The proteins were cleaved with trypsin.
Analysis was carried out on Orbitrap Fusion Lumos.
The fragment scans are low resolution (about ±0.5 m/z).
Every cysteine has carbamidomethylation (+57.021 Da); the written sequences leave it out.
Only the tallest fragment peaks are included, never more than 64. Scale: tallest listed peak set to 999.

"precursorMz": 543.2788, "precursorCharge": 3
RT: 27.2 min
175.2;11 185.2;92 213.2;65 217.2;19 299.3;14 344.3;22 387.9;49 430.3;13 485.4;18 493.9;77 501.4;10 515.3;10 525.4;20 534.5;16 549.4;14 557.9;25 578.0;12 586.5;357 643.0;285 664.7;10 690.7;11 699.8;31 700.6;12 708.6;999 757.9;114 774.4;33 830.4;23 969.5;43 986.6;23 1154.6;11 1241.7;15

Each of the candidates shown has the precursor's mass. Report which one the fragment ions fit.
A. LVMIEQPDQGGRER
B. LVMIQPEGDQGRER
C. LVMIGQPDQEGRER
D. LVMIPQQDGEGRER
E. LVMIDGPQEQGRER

Choice C, LVMIGQPDQEGRER.

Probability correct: 99%
Identified fragments: y12^2 at 708.6, y10^2 at 586.5, y11^2 at 643.0, y13^2 at 757.9, a2 at 185.2, y8^2 at 493.9, b2 at 213.2, y6^2 at 387.9, y8-17 at 969.5, y6 at 774.4, y9^2 at 557.9, y8 at 986.6, b3 at 344.3